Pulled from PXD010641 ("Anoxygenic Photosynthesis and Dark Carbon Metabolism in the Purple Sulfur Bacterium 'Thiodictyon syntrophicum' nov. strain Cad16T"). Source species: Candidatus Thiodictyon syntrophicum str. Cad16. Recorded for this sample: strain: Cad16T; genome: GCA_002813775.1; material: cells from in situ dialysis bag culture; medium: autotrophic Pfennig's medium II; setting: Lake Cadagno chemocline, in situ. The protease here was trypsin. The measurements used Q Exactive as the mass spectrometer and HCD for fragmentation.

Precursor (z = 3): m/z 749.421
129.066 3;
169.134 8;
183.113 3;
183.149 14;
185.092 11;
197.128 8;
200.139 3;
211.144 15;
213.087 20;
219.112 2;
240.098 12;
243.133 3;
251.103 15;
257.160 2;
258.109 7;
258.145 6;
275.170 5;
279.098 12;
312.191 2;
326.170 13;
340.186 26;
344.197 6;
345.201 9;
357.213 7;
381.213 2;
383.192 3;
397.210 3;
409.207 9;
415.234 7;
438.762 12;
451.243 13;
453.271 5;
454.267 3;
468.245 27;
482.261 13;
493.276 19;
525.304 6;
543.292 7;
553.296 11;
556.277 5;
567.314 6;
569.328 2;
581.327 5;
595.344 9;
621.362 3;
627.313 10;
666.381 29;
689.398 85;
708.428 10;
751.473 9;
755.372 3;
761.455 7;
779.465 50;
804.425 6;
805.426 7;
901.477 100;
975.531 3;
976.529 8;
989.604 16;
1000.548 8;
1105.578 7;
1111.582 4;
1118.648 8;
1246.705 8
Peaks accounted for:
275.17 → y(2) +QK
493.28 → y(4) +FA
689.40 → y(6) +PV
345.20 → y(6)²⁺
804.43 → y(7) +D
901.48 → y(8) +P
451.24 → y(8)²⁺
1000.55 → y(9) +V
397.21 → b(4)
553.30 → b(6) +GV
666.38 → b(7) +I
779.47 → b(8) +L
989.60 → b(10) +PL
1118.65 → b(11) +E
1246.71 → b(12) +Q
257.16 → y(2)-H2O
258.15 → y(2)-NH3
1111.58 → y(10)-NH3
761.46 → b(8)-H2O
525.30 → a(6)
751.47 → a(8)
169.13 → internal VP-CO
183.15 → internal PL-CO
185.09 → internal PD-CO
197.13 → internal VP
211.14 → internal PL
213.09 → internal PD
219.11 → internal FA
240.10 → internal EQ-H2O
243.13 → internal LE
258.11 → internal EQ
326.17 → internal PLD
340.19 → internal PLE
344.20 → internal PVF
383.19 → internal PLDG
409.21 → internal VPDP
415.23 → internal PVFA
453.27 → internal LPLE
468.25 → internal PLEQ
482.26 → internal PLDGV
543.29 → internal PVFAQ
556.28 → internal PDPVF
567.31 → internal PLEQV
595.34 → internal PLDGVI
627.31 → internal PDPVFA
First choice: APLDGVILPLEQVPDPVFAQK [almost certain, 99%]
Mods: none; Explained intensity: 86%; Bond coverage: 12 of 20; Protein match: phosphoenolpyruvate--protein phosphotransferase (THSYN_16765, A0A2K8UBK4); Protein positions: 8-28; Organism: Candidatus Thiodictyon; Order taken from the database: A1-D4, G5-V6, P9-L10, P16-V17, F18-A19, Q20-K21